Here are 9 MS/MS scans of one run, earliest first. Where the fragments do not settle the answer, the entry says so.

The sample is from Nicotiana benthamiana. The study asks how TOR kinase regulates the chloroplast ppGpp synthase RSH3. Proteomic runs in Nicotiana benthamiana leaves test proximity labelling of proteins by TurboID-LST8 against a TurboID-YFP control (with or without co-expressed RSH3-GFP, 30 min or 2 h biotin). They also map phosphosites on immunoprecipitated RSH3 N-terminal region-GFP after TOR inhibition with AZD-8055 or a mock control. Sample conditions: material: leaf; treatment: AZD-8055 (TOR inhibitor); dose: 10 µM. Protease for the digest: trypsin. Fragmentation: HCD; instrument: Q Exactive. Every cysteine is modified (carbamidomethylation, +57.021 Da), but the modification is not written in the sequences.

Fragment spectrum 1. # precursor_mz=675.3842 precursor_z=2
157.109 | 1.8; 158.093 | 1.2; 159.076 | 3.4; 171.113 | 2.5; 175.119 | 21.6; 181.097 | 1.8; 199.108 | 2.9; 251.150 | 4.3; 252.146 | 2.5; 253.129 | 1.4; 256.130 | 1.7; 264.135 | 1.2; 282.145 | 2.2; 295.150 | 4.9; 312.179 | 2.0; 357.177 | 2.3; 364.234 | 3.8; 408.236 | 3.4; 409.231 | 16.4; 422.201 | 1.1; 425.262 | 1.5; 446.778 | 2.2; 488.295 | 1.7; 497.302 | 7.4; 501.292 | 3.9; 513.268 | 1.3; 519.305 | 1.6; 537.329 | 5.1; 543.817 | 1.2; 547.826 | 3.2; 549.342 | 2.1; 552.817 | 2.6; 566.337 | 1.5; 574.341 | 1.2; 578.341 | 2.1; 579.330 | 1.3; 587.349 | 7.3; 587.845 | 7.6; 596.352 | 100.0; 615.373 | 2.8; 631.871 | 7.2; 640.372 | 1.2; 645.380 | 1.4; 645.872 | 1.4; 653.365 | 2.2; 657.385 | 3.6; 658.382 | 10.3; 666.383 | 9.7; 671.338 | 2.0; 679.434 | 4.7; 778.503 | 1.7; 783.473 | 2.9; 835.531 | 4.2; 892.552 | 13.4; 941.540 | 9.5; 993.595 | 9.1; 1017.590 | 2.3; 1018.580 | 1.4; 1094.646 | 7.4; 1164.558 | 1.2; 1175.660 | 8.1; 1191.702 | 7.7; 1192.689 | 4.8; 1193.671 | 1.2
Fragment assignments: y1 +R at 175.119, y2 +H at 312.179, y3 +P at 409.231, y4 +K at 537.329, y5 +K(+14.02) at 679.434, y6 +V at 778.503, y7 +G at 835.531, y8 +G at 892.552, y8^2 at 446.778, y9 +T at 993.595, y9^2 at 497.302, y10 +T at 1094.646, y10^2 at 547.826, y11 +P at 1191.702, y11^2 at 596.352, y12^2 +A at 631.871, b2 +SA at 159.076, b3 +P at 256.130, b4 +T at 357.177, b8 at 671.338, b10 +K(+14.02)K at 941.540, b12 +PH at 1175.660, y1-H2O at 157.109, y1-NH3 at 158.093, y2-NH3 at 295.150, y9-H2O^2 at 488.295, y11-H2O^2 at 587.349, y11-NH3^2 at 587.845, b12-H2O^2 at 579.330, p-H2O^2 at 666.383, internal PT-CO at 171.113, internal PT-H2O at 181.097, internal PT at 199.108, internal PTTGGV at 513.268
Ranked matches:
1) SAPTTGGVK(+14.02)KPHR (fairly high, 85%)
PTMs: methylation on K9; Precursor mass error: -2.7 ppm; Share of listed intensity explained: 79%; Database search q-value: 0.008; Residues the ladder does not order: none

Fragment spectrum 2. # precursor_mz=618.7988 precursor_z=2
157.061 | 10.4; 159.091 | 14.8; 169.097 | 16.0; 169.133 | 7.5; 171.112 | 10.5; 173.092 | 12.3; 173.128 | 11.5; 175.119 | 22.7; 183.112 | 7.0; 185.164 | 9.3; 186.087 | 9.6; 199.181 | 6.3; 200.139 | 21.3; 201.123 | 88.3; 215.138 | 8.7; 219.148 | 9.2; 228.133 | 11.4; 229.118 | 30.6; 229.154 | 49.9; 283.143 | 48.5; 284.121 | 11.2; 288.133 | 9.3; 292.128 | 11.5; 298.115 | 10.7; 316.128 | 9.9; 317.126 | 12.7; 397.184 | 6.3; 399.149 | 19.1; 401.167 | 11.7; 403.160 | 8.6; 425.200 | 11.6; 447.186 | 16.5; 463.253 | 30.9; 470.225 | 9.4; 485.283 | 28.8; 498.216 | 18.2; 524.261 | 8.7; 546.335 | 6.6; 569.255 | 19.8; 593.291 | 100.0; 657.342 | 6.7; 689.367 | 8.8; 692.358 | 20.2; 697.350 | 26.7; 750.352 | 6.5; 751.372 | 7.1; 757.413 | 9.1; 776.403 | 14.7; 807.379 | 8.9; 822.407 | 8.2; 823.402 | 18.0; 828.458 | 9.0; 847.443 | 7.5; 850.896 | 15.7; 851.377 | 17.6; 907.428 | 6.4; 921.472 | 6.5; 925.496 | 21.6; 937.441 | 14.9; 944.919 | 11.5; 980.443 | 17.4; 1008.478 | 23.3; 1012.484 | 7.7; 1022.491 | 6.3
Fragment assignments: y3 +YDK at 425.200, y5 +PA at 593.291, y6 +V at 692.358, y7 +M at 823.402, y8 +N at 937.441, y9 +A at 1008.478, b2 +N(+0.98)I at 229.118, a2 at 201.123, internal ANM at 317.126, internal PAYD at 447.186
Ranked matches:
1) N(+0.98)IANMVPAYDK (high, 98%)
PTMs: deamidation on N1; Precursor mass error: -2.1 ppm; Share of listed intensity explained: 31%; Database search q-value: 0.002; Residues the ladder does not order: N1-I2, P7-A8, Y9-K11

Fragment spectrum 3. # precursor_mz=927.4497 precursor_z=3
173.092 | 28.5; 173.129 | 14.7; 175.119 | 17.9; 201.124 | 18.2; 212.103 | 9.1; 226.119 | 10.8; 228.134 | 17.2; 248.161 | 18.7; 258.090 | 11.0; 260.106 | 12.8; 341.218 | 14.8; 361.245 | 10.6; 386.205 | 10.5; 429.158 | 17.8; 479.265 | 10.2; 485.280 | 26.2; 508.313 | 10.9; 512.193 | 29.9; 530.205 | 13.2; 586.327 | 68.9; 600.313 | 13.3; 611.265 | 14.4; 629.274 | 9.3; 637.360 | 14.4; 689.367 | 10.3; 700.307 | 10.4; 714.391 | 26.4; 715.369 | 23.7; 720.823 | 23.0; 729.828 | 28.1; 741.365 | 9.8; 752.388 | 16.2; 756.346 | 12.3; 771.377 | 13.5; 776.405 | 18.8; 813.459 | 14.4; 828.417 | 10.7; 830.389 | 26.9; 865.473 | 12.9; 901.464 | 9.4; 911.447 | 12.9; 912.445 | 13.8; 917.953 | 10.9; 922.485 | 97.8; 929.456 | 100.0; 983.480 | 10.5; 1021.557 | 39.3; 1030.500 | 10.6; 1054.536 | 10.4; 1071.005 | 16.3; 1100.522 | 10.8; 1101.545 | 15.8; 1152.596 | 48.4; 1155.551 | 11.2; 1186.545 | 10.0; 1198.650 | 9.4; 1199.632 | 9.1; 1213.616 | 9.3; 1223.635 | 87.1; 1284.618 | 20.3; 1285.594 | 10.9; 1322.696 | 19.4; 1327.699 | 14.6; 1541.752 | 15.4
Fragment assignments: y2 +TK at 248.161, y3 +I at 361.245, y4 +F at 508.313, y5 +Q(+0.98) at 637.360, y6 +D at 752.388, y7 +L at 865.473, y8 +G at 922.485, y9 +V at 1021.557, y10 +M at 1152.596, y11 +A at 1223.635, y12 +V at 1322.696, b3 +KQE at 386.205, b5 +TV at 586.327, b6 +E at 715.369, b7 +D at 830.389, b8 +V at 929.456, b10 +PC at 1186.545, b13^2 +GNT at 729.828, y17-NH3^2 at 917.953, b8-H2O at 911.447, b8-NH3 at 912.445, b13-H2O^2 at 720.823, a8 at 901.464, internal TV-CO at 173.129, internal TV at 201.124, internal PC at 258.090, internal PCGN at 429.158, internal PCGNT at 530.205, internal PCGNTV at 629.274
Ranked matches:
1) KQETVEDVPCGNTVAMVGLDQ(+0.98)FITK (high, 99%)
PTMs: deamidation on Q21; Precursor mass error: -4.9 ppm; Share of listed intensity explained: 61%; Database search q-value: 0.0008; Residues the ladder does not order: K1-E3, T4-V5, P9-C10, G11-T13, T24-K25

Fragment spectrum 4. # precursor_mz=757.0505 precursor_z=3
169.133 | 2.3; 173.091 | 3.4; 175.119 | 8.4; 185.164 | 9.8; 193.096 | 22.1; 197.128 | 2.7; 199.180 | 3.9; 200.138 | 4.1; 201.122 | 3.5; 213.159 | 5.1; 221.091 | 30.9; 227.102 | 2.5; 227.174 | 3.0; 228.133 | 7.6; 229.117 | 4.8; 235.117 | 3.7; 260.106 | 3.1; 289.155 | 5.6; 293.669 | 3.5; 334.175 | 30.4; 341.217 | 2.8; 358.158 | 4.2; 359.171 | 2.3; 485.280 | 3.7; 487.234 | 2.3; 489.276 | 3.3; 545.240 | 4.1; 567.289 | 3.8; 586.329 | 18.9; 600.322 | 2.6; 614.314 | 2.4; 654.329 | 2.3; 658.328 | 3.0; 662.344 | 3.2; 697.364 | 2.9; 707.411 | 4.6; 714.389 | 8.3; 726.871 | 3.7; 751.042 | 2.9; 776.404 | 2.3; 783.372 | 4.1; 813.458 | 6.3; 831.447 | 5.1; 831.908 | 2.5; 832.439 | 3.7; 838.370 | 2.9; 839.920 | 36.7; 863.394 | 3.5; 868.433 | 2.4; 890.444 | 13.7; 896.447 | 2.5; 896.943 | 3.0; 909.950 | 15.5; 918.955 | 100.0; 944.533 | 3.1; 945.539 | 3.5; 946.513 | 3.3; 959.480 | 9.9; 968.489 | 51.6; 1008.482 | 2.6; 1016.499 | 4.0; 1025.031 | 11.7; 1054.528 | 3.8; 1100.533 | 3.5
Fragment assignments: nothing assigned
Ranked matches: none found

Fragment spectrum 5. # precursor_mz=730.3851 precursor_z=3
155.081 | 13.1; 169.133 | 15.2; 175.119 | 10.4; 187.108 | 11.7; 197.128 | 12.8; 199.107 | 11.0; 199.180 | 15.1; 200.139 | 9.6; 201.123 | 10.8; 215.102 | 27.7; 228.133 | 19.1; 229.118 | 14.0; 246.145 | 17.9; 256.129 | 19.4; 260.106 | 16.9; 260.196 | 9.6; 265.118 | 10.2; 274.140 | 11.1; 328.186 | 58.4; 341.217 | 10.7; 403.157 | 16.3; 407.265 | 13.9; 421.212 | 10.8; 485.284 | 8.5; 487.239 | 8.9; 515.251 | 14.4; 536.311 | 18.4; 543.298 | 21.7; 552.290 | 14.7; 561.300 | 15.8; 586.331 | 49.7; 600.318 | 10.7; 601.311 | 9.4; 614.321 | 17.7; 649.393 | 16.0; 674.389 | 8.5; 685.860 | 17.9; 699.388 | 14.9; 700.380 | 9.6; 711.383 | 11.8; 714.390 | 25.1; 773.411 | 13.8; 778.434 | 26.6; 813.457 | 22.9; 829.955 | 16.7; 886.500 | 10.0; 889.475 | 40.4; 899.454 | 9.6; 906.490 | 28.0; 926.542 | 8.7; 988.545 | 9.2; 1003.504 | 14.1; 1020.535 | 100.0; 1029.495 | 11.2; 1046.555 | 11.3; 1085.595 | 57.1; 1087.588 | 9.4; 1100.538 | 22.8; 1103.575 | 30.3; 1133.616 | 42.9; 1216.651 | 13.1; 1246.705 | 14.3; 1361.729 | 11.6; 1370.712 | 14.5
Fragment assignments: y4 at 561.300, y5 +I at 674.389, y7 +SQ at 889.475, y8 +V at 988.545, y9 +P at 1085.595, y9^2 at 543.298, y10 +M at 1216.651, y12 +PG at 1370.712, y12^2 at 685.860, b3 +SSV at 274.140, b4 +F at 421.212, y10-NH3^2 at 600.318, b3-H2O at 256.129, a3 at 246.145, internal PVSQIW at 711.383
Ranked matches:
1) SSVFVTPTPGMPVSQIWVQ(+0.98)K (fairly high, 90%)
PTMs: deamidation on Q19; Precursor mass error: +4.4 ppm; Share of listed intensity explained: 23%; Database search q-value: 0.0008; Residues the ladder does not order: S1-V3, V5-T8, P9-G10, S14-Q15, W17-K20

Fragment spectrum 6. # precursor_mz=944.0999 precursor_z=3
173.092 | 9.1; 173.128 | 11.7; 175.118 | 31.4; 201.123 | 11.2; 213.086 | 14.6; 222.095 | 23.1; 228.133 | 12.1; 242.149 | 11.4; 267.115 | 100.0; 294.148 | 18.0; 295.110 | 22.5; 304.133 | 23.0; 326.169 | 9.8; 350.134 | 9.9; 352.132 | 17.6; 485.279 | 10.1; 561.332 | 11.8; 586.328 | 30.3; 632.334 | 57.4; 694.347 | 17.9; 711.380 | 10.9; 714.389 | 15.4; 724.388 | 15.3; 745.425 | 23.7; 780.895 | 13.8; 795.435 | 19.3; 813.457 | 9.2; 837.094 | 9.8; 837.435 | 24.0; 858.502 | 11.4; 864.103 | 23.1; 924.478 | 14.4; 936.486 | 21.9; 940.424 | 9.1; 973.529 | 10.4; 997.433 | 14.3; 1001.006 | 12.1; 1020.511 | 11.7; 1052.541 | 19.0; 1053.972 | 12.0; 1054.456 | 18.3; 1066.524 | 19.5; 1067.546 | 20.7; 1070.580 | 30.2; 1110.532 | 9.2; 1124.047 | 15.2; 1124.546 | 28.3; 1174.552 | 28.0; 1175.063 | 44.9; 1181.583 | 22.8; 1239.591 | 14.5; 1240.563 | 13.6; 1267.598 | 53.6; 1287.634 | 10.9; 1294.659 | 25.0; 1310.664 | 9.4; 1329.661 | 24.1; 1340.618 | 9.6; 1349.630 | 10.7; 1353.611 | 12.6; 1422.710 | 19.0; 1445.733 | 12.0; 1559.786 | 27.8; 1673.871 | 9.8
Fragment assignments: y1 +R at 175.118, y5 at 561.332, y6 +Y at 724.388, y7 +A at 795.435, y8 +E at 924.478, y9 +Q at 1052.541, y10 +E at 1181.583, y11 +L at 1294.659, y12 +Q at 1422.710, y13 +H at 1559.786, y16^2 +AQI at 936.486, y17^2 +E at 1001.006, y18^2 +M at 1066.524, y19^2 +D at 1124.047, y20^2 +T at 1174.552, y22^2 +GE at 1267.598, b2 +MY at 295.110, b3 +G at 352.132, y23-NH3^2 at 1340.618, a2 at 267.115, internal QI at 242.149, internal YGE at 350.134, y19^2 13C at 1124.546, y20^2 13C at 1175.063
Ranked matches:
1) MYGETDMEAQIHQLEQEAYSSVLR at M+2 (high, 99%)
PTMs: none; Share of listed intensity explained: 48%; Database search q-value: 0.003; Residues the ladder does not order: M1-Y2, A9-I11, S20-L23

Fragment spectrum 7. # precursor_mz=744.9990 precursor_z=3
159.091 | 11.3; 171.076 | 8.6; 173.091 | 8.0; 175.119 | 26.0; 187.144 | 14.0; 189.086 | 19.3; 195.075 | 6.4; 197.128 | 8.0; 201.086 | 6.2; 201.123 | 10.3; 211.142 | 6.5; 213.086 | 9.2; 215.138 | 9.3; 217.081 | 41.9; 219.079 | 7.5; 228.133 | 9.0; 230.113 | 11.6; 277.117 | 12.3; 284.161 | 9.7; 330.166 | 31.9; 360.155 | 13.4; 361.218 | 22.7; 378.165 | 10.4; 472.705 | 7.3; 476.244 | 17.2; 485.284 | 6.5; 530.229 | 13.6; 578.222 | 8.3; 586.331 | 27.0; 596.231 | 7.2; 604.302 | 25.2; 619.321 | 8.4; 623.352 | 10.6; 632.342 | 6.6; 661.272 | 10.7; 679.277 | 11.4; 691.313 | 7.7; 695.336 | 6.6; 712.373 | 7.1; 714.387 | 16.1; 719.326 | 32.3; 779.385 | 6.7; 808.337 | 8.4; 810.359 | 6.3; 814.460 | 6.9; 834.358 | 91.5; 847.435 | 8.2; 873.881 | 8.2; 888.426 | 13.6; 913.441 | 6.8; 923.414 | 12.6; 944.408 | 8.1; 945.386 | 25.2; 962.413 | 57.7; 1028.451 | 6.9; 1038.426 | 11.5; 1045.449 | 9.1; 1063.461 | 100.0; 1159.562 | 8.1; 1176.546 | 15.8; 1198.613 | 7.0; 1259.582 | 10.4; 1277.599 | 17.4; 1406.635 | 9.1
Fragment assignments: y1 +R at 175.119, y3 +SV at 361.218, y4 +D at 476.244, y5 +Q at 604.302, y6 +D at 719.326, y7 +D at 834.358, y8 +Q at 962.413, y9 +T at 1063.461, y10 +L at 1176.546, y11 +T at 1277.599, y12 +E at 1406.635, b2 +TD at 217.081, b3 +I at 330.166, b6 +MSM at 679.277, y4-NH3^2 at 230.113, y8-H2O at 944.408, y8-NH3 at 945.386, y8-H2O^2 at 472.705, y9-H2O at 1045.449, y11-H2O at 1259.582, b5-H2O at 530.229, b6-H2O at 661.272, b7-H2O at 808.337, b9-H2O at 1038.426, a2 at 189.086, internal TL-CO at 187.144, internal TL-H2O at 197.128, internal TL at 215.138, internal MS at 219.079, internal FE at 277.117, internal DIM at 360.155, internal FET at 378.165
Ranked matches:
1) TDIMSMFETLTQDDQDSVR at M+1 (high, 99%)
PTMs: none; Share of listed intensity explained: 71%; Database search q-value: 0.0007; Residues the ladder does not order: T1-D2, M4-M6, S17-V18

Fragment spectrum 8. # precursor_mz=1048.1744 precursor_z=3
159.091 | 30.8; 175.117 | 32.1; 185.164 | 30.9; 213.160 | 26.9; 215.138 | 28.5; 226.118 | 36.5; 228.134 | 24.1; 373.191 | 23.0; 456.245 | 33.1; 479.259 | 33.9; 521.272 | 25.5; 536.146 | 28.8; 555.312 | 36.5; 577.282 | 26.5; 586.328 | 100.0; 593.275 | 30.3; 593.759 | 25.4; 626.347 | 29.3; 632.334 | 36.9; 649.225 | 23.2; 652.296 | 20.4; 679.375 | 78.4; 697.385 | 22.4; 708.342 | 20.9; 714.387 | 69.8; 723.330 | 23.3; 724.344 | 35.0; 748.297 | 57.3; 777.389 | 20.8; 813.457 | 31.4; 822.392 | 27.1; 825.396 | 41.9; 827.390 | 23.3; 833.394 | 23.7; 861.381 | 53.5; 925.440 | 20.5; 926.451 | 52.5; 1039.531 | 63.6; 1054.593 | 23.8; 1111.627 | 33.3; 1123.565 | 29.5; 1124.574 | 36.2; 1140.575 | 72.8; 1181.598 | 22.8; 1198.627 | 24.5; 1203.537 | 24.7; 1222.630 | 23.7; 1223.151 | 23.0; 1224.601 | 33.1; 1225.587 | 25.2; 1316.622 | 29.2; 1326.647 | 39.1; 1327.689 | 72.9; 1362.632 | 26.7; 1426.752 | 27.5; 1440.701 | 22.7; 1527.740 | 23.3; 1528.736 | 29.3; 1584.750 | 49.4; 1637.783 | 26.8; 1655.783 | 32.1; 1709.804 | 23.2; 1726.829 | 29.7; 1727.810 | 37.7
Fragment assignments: y5 at 577.282, y6 +F at 724.344, y7 +T at 825.396, y8 +T at 926.451, y9 +L at 1039.531, y10 +T at 1140.575, y11 +W at 1326.647, y12 +N at 1440.701, y13 +S at 1527.740, y14 +G at 1584.750, y15 +A at 1655.783, y16 +A at 1726.829, b2 +VI at 213.160, b3 +C at 373.191, b6 +MDE at 748.297, b7 +I at 861.381, b11 at 1203.537, b12 +L at 1316.622, y10-NH3 at 1123.565, y15-H2O at 1637.783, y16-NH3 at 1709.804, a2 at 185.164, a7 at 833.394, internal PSSAL at 456.245, internal CMDE at 536.146, internal PSSALV at 555.312, W immonium at 159.091, y10-NH3 13C at 1124.574, y13 13C at 1528.736
Ranked matches:
1) VICMDEIPSSALVAAGSNWTLTTFSDVEK at M+1 (high, 99%)
PTMs: only the fixed ones; Share of listed intensity explained: 47%; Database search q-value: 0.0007; Residues the ladder does not order: V1-I2, M4-E6, P8-A11, S25-K29

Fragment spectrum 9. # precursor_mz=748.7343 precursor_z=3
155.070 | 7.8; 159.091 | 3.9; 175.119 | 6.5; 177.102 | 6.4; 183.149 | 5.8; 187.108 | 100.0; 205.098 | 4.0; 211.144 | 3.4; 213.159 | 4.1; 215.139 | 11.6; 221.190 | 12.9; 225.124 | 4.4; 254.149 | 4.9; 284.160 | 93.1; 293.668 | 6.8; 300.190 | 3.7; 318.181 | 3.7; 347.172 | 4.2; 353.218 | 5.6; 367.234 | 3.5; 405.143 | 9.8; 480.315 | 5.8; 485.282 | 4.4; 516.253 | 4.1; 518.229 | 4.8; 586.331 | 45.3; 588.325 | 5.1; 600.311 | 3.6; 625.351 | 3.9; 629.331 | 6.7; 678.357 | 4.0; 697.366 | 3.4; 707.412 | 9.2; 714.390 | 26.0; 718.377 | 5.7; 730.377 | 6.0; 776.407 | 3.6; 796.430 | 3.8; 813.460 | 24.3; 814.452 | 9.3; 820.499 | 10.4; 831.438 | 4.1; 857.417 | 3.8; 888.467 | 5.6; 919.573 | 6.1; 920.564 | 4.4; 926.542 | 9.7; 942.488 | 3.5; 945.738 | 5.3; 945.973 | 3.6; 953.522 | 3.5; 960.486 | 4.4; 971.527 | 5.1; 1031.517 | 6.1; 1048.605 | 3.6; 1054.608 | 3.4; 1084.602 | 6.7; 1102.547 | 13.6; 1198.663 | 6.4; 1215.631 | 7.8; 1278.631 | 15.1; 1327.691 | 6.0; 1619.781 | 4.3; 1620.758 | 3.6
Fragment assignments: y2 +PA at 187.108, y3 +I at 300.190, b2 +GF at 205.098, b3 +L at 318.181, b8 at 831.438, b9 +E at 960.486, b10 +A at 1031.517, b11 +A at 1102.547, b12 +L at 1215.631, b16 at 1619.781, a2 at 177.102, internal TGMD at 405.143
Ranked matches:
1) GFLGQSQLEAALTGMDLVIIPA (fairly high, 90%)
PTMs: none; Precursor mass error: -2.7 ppm; Share of listed intensity explained: 27%; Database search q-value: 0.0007; Residues the ladder does not order: G1-F2, G4-L8, T13-D16, L17-I19, P21-A22